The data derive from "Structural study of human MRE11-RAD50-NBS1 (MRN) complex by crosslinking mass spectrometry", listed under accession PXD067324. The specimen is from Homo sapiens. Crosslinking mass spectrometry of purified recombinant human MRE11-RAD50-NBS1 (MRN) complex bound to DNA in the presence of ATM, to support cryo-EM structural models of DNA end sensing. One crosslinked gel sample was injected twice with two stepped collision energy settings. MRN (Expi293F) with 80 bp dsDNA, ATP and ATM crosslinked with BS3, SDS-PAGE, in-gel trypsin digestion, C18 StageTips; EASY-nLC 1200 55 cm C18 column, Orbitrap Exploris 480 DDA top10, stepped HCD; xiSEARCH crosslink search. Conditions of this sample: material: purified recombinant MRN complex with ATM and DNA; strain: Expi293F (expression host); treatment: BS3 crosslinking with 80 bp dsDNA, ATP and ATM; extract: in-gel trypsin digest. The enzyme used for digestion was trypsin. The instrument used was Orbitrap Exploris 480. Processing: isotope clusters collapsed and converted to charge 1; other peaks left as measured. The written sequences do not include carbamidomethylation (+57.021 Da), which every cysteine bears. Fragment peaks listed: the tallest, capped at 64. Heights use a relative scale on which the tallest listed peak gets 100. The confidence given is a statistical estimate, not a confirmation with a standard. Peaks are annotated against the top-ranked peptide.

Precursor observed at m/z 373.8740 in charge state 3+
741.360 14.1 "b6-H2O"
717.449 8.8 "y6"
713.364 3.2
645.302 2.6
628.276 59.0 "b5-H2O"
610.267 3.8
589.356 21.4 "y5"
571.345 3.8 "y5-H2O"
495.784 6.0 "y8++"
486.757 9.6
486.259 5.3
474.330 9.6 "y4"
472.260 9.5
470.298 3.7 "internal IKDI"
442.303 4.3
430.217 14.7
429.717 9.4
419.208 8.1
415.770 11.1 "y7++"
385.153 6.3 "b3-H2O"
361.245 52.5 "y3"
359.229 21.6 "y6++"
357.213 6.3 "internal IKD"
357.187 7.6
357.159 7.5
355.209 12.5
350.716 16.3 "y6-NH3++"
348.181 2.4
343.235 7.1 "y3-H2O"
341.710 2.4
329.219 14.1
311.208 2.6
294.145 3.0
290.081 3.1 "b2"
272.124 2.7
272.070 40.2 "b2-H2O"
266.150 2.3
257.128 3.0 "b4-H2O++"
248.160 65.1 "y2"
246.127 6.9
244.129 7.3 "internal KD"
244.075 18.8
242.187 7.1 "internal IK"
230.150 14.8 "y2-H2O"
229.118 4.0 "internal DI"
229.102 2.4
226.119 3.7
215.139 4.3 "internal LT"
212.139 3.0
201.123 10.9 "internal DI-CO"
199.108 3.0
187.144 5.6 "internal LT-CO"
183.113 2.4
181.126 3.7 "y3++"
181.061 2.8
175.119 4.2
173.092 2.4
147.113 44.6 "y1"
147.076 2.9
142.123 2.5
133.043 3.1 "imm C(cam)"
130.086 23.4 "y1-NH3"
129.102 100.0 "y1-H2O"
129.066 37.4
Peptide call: ECIKDILTK
ID confidence: 99%
Modified residues: only the fixed ones; Mass error: -0.3 ppm; Source protein: Serine-protein kinase ATM (ATM, Q13315); Order not shown by the fragments: none